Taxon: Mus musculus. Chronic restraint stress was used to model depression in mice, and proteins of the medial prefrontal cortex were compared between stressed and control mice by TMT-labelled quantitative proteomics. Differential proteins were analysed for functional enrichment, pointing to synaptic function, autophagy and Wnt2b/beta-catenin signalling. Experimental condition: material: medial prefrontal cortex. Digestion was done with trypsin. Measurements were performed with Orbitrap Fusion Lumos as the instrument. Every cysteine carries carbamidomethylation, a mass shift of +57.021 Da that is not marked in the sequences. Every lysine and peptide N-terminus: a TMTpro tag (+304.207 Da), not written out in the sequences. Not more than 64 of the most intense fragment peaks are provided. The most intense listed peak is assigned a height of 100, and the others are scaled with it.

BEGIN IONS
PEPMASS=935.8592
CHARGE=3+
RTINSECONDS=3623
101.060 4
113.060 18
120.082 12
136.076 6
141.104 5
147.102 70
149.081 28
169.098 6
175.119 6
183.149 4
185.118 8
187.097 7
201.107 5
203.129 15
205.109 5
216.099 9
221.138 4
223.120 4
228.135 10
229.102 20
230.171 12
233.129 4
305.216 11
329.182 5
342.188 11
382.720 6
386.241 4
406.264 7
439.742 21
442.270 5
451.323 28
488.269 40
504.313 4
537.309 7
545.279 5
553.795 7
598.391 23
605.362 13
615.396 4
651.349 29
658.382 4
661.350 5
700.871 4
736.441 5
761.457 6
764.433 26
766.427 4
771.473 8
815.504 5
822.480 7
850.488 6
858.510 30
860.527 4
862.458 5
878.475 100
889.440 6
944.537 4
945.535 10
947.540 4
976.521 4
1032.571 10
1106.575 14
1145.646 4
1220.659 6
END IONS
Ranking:
  TMNLNPMILTNILSSPYFK | 99%
Modified residues: only the fixed ones; Elemental formula: C116[13C]14H211N25[15N]4O34S2; Monoisotopic mass: 2804.5466 Da; Precursor error: +3.3 ppm; Order not fixed by the main ion series: P6-M7, I8-I12
Fragment assignments: [(120.082, "immonium F"), (136.076, "immonium Y"), (201.107, "PM-CO internal"), (216.099, "TN internal"), (228.135, "NL internal"), (229.102, "PM internal"), (305.216, "intact tag"), (329.182, "LTN internal"), (342.188, "PMI internal"), (406.264, "b1"), (442.270, "ILTN internal"), (451.323, "y1"), (537.309, "b2"), (598.391, "y2"), (651.349, "b3"), (736.441, "a4"), (761.457, "y3"), (764.433, "b4"), (858.510, "y4"), (878.475, "b5"), (945.535, "y5"), (1032.571, "y6"), (1106.575, "b7"), (1145.646, "y7")]